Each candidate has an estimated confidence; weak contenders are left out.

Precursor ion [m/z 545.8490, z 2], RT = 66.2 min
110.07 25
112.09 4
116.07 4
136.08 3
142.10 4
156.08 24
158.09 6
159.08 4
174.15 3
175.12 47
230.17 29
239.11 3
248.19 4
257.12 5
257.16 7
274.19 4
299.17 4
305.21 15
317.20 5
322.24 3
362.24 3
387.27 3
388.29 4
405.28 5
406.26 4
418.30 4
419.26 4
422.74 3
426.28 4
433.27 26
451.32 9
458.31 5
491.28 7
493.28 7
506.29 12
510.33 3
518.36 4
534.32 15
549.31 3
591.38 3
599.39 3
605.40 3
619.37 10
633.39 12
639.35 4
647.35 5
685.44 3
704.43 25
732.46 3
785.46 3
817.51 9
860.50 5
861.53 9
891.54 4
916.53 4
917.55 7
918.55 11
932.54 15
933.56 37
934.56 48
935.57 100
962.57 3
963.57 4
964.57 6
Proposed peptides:
- [TMTpro]-TQVAIVR | confident, 99%
Modified residues: a TMTpro tag on the N-terminus
Precursor mass error: +0.3 ppm
Explained intensity: 25%
Bond coverage: 6 of 6
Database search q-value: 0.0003
Species: Homo sapiens
Precursor neutral mass: 1089.683 Da
Identified fragments: R-NH3 immonium (112.09), y1-NH3 (158.09), y1 (175.12), y2-NH3 (257.16), y2 (274.19), QVA internal (299.17), cleaved tag (305.21), y3 (387.27), b1 (406.26), y4 (458.31), b2 (534.32), a3 (605.40), b3 (633.39), y6 (685.44), b4 (704.43), b5 (817.51)

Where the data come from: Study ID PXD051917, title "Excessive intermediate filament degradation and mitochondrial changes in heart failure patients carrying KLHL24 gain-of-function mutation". Sample species: Homo sapiens. The sample was digested using trypsin. Spectra were recorded on Orbitrap Exploris 480 using HCD fragmentation.